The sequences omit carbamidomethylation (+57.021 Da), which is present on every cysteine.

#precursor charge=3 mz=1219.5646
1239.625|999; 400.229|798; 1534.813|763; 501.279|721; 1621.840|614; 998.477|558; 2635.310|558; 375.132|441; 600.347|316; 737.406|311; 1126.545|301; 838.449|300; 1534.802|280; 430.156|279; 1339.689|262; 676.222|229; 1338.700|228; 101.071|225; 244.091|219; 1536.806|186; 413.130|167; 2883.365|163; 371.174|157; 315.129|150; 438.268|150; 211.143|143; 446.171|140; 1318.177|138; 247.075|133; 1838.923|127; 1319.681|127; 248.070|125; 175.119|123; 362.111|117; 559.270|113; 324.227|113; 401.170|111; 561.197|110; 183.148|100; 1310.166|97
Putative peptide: MDQADDVSCPLLNSCLSESPVVLQCTHVTPQR
Match confidence: confident
Mods: only the fixed ones
Molecular formula: C150H246N44O54S4
Theoretical neutral mass: 3655.6739 Da
Share of listed intensity explained: 85%
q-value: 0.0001
Residues whose order the peaks leave open: M1-D2, V7-C9, P10-E18, P20-V21, P30-Q31
Identified fragments: imm. Q at 101.071, y1 at 175.119, internal PL-CO at 183.148, internal PL at 211.143, internal DQ at 244.091, b2 at 247.075, internal SC at 248.070, internal DQA at 315.129, internal PLL at 324.227, internal NSC at 362.111, internal CPL at 371.174, b3 at 375.132, y3 at 400.229, internal DQAD at 430.156, internal PLLN at 438.268, b4 at 446.171, y4 at 501.279, b5 at 561.197, y5 at 600.347, b6 at 676.222, y6 at 737.406, y7 at 838.449, y8 at 998.477, y9 at 1126.545, y10 at 1239.625, y23++ at 1318.177, y11 at 1338.700, y13 at 1534.813, y14 at 1621.840, y23 at 2635.310

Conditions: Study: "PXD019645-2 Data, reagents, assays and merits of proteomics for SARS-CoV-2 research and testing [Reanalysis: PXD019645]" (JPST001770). Proteins were digested with trypsin. Mass spectrometer: Orbitrap Fusion Lumos.